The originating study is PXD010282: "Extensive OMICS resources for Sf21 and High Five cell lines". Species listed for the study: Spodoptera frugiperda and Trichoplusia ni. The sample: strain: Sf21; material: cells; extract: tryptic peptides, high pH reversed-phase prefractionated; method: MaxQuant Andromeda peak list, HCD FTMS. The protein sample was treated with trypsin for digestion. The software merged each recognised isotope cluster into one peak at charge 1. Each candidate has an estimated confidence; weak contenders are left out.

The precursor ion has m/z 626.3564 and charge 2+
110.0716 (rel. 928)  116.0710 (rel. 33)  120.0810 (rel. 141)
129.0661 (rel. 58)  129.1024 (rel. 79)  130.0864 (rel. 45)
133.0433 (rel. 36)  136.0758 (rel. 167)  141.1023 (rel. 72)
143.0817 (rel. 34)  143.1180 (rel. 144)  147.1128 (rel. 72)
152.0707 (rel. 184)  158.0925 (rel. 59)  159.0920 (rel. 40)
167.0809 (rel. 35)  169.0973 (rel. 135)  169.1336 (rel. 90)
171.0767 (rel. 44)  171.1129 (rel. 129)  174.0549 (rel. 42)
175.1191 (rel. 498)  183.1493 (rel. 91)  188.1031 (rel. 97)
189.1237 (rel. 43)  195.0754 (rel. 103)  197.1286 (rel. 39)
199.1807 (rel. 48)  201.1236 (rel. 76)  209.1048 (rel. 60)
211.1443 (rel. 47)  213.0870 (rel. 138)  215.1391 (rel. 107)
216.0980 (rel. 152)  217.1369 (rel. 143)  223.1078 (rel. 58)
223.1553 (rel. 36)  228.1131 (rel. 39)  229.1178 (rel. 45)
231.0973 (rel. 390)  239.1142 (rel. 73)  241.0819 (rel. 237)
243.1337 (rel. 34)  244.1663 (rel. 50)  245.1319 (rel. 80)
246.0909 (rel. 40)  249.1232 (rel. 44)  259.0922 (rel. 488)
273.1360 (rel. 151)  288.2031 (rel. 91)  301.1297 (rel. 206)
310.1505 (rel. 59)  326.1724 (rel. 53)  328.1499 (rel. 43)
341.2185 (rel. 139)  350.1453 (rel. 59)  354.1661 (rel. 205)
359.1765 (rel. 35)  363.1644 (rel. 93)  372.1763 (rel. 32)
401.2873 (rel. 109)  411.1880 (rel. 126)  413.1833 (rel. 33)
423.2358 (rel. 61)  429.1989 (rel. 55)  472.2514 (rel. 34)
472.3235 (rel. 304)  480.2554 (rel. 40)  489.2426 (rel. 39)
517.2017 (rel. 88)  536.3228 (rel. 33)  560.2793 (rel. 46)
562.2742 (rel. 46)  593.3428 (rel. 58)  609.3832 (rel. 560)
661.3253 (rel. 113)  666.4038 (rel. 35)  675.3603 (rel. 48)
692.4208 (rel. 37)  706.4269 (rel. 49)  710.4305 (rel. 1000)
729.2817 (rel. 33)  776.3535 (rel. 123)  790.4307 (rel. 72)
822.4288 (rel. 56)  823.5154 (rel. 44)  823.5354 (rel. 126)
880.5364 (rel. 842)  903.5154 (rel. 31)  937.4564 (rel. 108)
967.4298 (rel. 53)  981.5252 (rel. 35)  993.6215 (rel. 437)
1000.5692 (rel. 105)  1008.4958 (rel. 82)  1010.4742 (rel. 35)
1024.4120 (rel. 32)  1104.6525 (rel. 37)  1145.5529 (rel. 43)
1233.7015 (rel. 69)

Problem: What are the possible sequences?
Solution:
  EELGITHALIR - 99%

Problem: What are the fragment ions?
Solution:
110.0716: imm(H)
143.1180: internal-LG-CO
158.0925: y1-NH3+
171.1129: internal-LG
175.1191: y1+
197.1286: internal-IT-H2O
209.1048: internal-HA
215.1391: internal-IT
231.0973: a2+
239.1142: internal-TH
241.0819: b2-H2O+
243.1337: internal-EL
259.0922: b2+
288.2031: y2+
310.1505: internal-THA
354.1661: b3-H2O+
372.1763: b3+
401.2873: y3+
411.1880: b4-H2O+
423.2358: internal-ITHA
429.1989: b4+
472.3235: y4+
609.3832: y5+
692.4208: y6-H2O+
710.4305: y6+
823.5154: y7+
880.5364: y8+
993.6215: y9+
1104.6525: y10-H2O+

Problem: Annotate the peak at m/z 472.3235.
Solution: The peak at m/z 472.3235 comes from y4+, that is, the last 4 residues (ALIR), charge 1+.

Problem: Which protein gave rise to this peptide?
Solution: cystathionine gamma-lyase (LOC118272150, A0A2H1VG61, Spodoptera frugiperda), residues 360 to 370.

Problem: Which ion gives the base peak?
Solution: m/z 710.4305, ion y6+, the last 6 residues (THALIR), charge 1+.